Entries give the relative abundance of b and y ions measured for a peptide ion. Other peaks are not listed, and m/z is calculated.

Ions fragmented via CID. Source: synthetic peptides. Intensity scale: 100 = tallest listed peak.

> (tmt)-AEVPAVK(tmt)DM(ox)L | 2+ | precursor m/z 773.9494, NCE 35
430.2499 50 b2
529.3184 62 b3
577.3709 12 b7(2+)
634.8843 100 b8(2+)
708.4020 12 b9(2+)
1018.5804 62 y7

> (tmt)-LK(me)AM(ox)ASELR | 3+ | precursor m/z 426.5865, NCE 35
175.1190 7 y1
209.1264 1 y3(2+)
243.1861 4 b2(2+)
252.6425 2 y4(2+)
278.7047 6 b3(2+)
288.2030 46 y2
343.2543 8 b1
352.2224 30 b4(2+)
361.6787 39 y6(2+)
387.7409 23 b5(2+)
397.1973 100 y7(2+)
417.2456 61 y3
468.2526 5 y8(2+)
485.3649 88 b2
495.7782 32 b7(2+)
504.2776 56 y4
552.3203 14 b8(2+)
556.4020 41 b3
575.3148 94 y5
703.4374 1 b4
722.3502 6 y6
793.3873 5 y7

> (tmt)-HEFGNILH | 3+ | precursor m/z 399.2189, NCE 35
156.0768 36 y1
184.1182 4 b1(2+)
248.6395 18 b2(2+)
269.1608 9 y2
322.1737 35 b3(2+)
350.6844 25 b4(2+)
367.2291 41 b1
382.2449 10 y3
407.7059 28 b5(2+)
415.2138 1 y7(2+)
464.2479 100 b6(2+)
496.2717 32 b2
520.7900 25 b7(2+)
553.3093 40 y5
643.3401 1 b3
700.3616 10 b4
814.4045 4 b5
927.4886 3 b6

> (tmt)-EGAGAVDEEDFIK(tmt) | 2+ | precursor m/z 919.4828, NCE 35
359.2128 13 b1
376.2757 33 y1
416.2343 8 b2
487.2714 14 b3
489.3598 11 y2
544.2928 12 b4
615.3300 24 b5
636.4282 100 y3
714.3984 23 b6
751.4551 16 y4
829.4253 88 b7
880.4977 13 y5
958.4679 13 b8
1009.5403 68 y6
1087.5105 15 b9
1124.5673 29 y7
1202.5375 95 b10
1223.6357 16 y8
1294.6729 6 y9
1349.6058 20 b11
1351.6943 20 y10
1422.7314 4 y11
1462.6899 27 b12
1479.7528 23 y12